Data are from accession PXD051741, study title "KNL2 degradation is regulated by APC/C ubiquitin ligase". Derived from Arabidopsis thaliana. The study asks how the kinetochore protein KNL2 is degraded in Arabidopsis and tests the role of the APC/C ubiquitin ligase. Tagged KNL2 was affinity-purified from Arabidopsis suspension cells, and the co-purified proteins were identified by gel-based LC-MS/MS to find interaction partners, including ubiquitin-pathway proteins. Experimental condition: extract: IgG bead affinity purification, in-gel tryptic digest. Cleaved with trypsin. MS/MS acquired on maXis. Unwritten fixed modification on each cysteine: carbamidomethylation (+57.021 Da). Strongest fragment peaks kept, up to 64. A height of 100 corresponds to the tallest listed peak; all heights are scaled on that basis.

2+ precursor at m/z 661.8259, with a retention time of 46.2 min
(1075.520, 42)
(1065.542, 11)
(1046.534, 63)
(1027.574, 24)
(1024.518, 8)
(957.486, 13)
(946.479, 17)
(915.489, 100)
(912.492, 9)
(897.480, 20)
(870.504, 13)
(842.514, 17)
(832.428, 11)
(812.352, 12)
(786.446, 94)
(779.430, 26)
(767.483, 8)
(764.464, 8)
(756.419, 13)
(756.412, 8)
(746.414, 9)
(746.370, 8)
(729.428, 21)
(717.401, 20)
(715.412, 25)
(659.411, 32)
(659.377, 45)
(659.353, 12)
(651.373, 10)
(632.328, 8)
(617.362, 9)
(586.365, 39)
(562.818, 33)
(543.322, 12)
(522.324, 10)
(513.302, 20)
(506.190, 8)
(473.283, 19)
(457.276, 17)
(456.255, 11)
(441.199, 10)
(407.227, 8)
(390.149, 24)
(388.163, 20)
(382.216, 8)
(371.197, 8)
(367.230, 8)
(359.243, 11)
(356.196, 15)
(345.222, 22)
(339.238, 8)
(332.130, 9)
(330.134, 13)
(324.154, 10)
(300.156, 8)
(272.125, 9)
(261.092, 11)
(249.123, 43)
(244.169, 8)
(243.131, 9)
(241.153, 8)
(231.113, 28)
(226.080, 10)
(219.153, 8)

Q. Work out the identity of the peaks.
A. 345.22 y3 +GIR, 473.28 y4 +Q, 586.37 y5 +I, 715.41 y6 +E, 786.45 y7 +A, 915.49 y8 +E, 1046.53 y9 +M, 456.26 y4-17, 897.48 y8-18, 390.15 b3-18, 249.12 a2, 332.13 int. MEA

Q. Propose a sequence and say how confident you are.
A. EFMEAEIQGIR (0.99)

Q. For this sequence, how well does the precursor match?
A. By calculation the m/z is 661.8241, which means an error of +2.7 ppm.

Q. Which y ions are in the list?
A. y3, y4, y5, y6, y7, y8 and y9.

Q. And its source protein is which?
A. Nuclear pore complex protein NUP133 (NUP133, F4IGA5), residues 917 to 927; the same sequence is also encoded elsewhere (other genes: 4).

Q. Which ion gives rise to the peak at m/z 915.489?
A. The ion at m/z 915.489 is y8, corresponding to the last 8 residues (EAEIQGIR), charge 1+.